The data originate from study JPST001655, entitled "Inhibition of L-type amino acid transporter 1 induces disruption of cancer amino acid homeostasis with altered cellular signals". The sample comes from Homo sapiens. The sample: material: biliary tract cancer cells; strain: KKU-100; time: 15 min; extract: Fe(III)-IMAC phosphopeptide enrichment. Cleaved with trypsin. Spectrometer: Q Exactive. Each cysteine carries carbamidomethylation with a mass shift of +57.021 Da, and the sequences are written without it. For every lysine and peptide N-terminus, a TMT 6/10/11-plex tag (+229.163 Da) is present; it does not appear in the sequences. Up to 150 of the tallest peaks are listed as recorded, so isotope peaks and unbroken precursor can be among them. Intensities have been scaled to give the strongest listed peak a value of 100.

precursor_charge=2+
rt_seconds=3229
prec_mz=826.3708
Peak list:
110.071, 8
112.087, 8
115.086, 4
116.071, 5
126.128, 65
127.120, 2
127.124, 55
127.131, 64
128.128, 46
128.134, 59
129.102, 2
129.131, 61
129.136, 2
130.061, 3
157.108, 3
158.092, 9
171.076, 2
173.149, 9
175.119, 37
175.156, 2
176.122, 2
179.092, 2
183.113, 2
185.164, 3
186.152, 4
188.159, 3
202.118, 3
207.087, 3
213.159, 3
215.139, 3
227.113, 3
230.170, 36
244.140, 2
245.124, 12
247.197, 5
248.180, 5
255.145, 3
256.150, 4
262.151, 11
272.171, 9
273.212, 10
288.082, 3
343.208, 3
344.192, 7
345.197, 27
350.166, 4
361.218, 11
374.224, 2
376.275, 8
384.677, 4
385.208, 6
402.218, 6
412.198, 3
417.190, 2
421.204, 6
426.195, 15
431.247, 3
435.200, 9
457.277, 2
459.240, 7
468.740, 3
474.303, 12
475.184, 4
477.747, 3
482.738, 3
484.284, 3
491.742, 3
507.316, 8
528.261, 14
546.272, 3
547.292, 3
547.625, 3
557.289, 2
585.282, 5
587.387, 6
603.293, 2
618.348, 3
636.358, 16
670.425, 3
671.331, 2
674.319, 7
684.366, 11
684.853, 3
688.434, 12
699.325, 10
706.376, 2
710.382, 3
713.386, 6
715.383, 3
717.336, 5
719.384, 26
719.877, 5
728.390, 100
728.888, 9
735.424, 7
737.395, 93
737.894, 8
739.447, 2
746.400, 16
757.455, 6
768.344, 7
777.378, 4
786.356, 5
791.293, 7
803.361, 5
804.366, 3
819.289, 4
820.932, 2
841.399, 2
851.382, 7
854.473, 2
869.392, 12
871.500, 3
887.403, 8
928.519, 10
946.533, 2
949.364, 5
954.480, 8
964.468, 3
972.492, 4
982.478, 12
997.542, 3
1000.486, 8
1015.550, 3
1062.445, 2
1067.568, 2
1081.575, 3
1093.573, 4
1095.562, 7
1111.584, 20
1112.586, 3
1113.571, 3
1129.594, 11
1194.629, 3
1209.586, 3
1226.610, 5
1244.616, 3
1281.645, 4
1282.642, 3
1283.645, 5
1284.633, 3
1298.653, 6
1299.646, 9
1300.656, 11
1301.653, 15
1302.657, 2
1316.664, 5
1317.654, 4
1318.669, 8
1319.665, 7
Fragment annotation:
175.119 y1+ +R
262.151 y2+ +S
361.218 y3+ +V
474.303 y4+ +I
587.387 y5+ +I
688.434 y6+ +T
345.197 b1+ +D
402.218 b2+ +G
459.240 b3+ +G
157.108 y1-H2O+
158.092 y1-NH3+
244.140 y2-H2O+
245.124 y2-NH3+
343.208 y3-H2O+
344.192 y3-NH3+
457.277 y4-NH3+
670.425 y6-H2O+
757.455 y7-H3PO4+
871.500 y8-H3PO4+
928.519 y9-H3PO4+
528.261 b4-H3PO4+
585.282 b5-H3PO4+
699.325 b6-H3PO4+
374.224 a2+
431.247 a3+
777.378 p-H3PO4++
112.087 R-NH3 immonium
230.170 whole tag
126.128 reporter ion
127.120 reporter ion
127.124 reporter ion
127.131 reporter ion
128.128 reporter ion
128.134 reporter ion
129.131 reporter ion
129.136 reporter ion
176.122 y1+ 13C
Interpretation: DGGS[Phospho]GNS[Phospho]TIIVSR
How sure: 0.60
Runners-up: DGGS[Phospho]GNST[Phospho]IIVSR (0.40)
Source protein: E3 ubiquitin-protein ligase HUWE1 (HUWE1, Q7Z6Z7)